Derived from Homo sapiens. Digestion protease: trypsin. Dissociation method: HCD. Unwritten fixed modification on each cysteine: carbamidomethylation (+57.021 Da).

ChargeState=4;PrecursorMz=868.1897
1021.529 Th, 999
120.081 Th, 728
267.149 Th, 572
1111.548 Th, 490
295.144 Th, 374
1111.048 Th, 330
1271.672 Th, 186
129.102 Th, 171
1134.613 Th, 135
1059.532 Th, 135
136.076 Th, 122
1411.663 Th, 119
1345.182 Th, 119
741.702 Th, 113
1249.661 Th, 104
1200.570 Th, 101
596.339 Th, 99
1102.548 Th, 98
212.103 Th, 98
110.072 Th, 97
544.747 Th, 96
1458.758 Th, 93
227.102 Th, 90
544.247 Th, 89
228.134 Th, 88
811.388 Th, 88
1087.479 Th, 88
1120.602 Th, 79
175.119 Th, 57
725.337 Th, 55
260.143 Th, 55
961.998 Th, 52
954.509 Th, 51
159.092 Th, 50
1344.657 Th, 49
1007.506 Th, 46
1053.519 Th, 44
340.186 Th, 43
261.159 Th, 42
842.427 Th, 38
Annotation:
m/z 110.072: immonium H
m/z 120.081: immonium F
m/z 136.076: immonium Y
m/z 159.092: immonium W
m/z 175.119: y1
m/z 227.102: internal PE
m/z 228.134: internal LN
m/z 260.143: internal MK
m/z 261.159: internal FL
m/z 267.149: a2
m/z 295.144: b2
m/z 340.186: internal PEI
m/z 811.388: y7
m/z 1007.506: b8
m/z 1021.529: y9
m/z 1053.519: y18-H2O(2+)
m/z 1111.048: y19(2+)
m/z 1111.548: y19(2+) isotope
m/z 1134.613: y10
m/z 1271.672: y11
m/z 1344.657: y23(2+)
Top hit: FFLNMKPEIQPSDTSYLWHIPLSYVTEGR picked at isotope +1
Confidence: good
Mods: none
Formula: C162H238N38O45S
Explained intensity: 72%
Bonds covered: 9 of 28
Source protein: Leucyl-cystinyl aminopeptidase (LNPEP, Q9UIQ6)
Precursor neutral mass: 3468.730 Da (M+1 peak)
Order not fixed by the main ion series: L3-K6, P7-E8, I9-Q10, P11-W18, P21-L22, S23-G28